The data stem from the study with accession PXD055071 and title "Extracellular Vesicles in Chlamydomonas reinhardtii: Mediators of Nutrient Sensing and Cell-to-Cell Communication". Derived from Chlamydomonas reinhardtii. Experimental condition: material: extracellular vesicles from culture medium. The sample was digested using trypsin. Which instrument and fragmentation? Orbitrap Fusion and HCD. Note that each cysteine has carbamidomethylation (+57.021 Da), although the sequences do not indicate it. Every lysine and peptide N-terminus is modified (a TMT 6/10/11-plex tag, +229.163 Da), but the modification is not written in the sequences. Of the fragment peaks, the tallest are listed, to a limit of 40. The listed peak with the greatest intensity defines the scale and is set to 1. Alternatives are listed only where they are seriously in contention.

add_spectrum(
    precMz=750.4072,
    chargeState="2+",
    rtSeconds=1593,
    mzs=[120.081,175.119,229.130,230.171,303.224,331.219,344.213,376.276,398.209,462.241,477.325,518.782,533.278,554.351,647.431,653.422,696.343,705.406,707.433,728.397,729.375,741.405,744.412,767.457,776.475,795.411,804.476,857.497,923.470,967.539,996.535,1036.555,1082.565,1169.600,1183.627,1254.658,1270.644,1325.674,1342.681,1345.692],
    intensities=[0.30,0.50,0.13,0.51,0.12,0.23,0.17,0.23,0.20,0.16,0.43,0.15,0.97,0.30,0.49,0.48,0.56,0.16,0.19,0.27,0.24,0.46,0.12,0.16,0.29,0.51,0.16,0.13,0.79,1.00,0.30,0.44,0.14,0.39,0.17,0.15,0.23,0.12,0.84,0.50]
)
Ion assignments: 967.539 y8; 533.278 b3; 923.470 b6; 696.343 b4; 795.411 b5; 230.171 intact tag; 175.119 y1; 741.405 precursor-H2O^2; 1036.555 b7; 1169.600 y10; 120.081 F immonium; 331.219 b1; 1183.627 b8; 804.476 y7; 705.406 y6; 1254.658 b9; 1082.565 y9; 229.130 y2-NH3; 303.224 a1
Candidate: TSDYVQLFAAR [99%]
Modified residues: only the fixed ones | Elemental formula: C65[13C]4H107N16[15N]O20 | Calculated mass: 1498.7983 Da | Mass error: +1.0 ppm | Intensity explained: 56% | Protein match: Uncharacterized protein (CHLRE_08g360900v5, A8J493) | Order not fixed by the main ion series: none